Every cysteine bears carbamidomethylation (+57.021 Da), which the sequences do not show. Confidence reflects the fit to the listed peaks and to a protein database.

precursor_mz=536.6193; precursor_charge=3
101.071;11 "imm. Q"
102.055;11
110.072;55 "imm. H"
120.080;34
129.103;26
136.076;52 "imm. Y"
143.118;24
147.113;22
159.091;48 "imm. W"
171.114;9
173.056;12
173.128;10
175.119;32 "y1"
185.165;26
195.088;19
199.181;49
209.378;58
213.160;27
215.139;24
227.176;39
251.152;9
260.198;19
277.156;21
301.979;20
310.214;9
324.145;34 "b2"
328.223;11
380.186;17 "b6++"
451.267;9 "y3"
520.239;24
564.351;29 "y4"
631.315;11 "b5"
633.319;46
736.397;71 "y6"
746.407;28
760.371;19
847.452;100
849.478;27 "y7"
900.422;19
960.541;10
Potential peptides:
1. WHIGHQIGDLYLR	high
Modifications: none
Chemical formula: C75H110N22O18
Monoisotopic mass: 1606.8368 Da
Error: -0.5 ppm
Backbone bonds with an ion: 7 of 12
Measured neutral mass: 1606.836 Da

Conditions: The sample was sourced from Arabidopsis thaliana. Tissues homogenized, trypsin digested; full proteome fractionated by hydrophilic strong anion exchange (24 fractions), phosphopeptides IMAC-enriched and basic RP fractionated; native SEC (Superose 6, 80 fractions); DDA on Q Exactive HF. Recorded for this sample: strain: Columbia-0; genotype: wild type. enzyme=trypsin. Note that the data were acquired on Q Exactive HF with HCD fragmentation.